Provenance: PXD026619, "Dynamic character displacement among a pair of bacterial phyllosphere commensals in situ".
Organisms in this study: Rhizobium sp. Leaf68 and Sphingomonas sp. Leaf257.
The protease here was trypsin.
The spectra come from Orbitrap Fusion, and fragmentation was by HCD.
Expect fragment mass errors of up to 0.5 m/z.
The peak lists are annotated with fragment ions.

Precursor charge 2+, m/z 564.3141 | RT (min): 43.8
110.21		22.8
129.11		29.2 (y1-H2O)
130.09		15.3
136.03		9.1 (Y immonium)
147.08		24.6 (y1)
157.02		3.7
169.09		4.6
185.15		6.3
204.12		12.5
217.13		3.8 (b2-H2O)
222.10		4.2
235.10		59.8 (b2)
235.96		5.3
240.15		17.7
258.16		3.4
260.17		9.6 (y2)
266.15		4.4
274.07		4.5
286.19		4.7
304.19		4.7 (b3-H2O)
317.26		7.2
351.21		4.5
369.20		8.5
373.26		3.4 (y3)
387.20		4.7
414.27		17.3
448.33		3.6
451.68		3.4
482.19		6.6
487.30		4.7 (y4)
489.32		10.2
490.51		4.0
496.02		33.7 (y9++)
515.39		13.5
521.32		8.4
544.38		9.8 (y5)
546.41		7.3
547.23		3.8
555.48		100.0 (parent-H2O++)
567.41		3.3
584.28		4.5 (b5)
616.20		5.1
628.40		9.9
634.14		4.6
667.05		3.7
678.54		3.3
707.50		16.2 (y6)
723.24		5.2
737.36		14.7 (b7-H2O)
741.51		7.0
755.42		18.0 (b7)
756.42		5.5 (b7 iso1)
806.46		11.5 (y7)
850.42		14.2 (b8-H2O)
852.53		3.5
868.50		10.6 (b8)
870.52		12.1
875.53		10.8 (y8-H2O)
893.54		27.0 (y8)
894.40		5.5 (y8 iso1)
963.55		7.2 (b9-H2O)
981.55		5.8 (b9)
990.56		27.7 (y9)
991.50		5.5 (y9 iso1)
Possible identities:
1. HPSVYGNLLK: 99%
Precursor error: +0.1 ppm | Intensity explained: 64% | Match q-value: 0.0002 | From protein: Phosphoenolpyruvate carboxykinase (ATP) (pckA, A0ABU5LL47) | Protein positions: 405-414 | Observed mass: 1126.614 Da | Order taken from the database: none